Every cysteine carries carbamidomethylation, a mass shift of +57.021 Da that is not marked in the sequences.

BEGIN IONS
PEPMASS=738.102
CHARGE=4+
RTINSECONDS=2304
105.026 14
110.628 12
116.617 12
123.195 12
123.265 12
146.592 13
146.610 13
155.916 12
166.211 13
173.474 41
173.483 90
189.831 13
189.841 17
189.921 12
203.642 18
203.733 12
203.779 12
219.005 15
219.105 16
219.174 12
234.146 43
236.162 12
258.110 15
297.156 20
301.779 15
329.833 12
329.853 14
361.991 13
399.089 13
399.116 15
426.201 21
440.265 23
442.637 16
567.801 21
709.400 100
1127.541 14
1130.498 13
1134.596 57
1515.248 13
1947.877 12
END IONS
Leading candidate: AAQEATGTAEAEAQGTADAAPAQEPATPAPR
ID confidence: tentative
Also possible: -
Matched peaks:
- y7, 709.400
- y11, 1134.596
- y4, 440.265
- y11++, 567.801
- int PAQE, 426.201
- int PAQ, 297.156
- int ADA, 258.110
- b12, 1130.498

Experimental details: Material from Nitratidesulfovibrio vulgaris str. Hildenborough was analysed. Proteins were subjected to digestion with trypsin. Spectra were acquired by HCD fragmentation; the instrument was Orbitrap Fusion.